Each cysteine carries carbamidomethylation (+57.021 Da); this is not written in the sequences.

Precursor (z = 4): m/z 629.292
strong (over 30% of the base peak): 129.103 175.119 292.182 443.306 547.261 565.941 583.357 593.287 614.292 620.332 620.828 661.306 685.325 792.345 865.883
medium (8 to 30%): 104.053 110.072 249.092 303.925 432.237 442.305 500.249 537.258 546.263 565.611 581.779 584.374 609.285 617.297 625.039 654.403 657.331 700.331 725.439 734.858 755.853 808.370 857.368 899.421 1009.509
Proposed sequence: DREVNAVDSEHEKNVMNDAWR
Confidence: high
Mods: none | Molecular formula: C103H160N34O38S | Calculated monoisotopic mass: 2513.1353 Da | Share of listed intensity explained: 46% | Backbone bonds with an ion: 11 of 20 | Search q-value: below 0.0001 | Organism: Mus musculus | Measured neutral mass: 2513.139 Da
Assigned peaks:
  104.05 imm. M
  110.07 imm. H
  175.12 y1
  432.24 y3
  500.25 b4
  547.26 y4
  614.29 b5
  625.04 precursor-17^4
  657.33 a6
  661.31 y5
  685.33 b6
  700.33 y11^2
  755.85 y12-18^2
  792.35 y6
  808.37 y13^2
  857.37 y14-17^2
  865.88 y14^2
  899.42 b8

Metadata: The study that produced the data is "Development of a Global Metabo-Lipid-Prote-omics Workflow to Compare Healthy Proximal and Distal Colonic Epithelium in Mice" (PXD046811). The analysed material came from Mus musculus. The sample: genotype: wild type; health: healthy. The protease used was trypsin. Peptides were fragmented with HCD and the spectra were recorded on Q Exactive HF-X.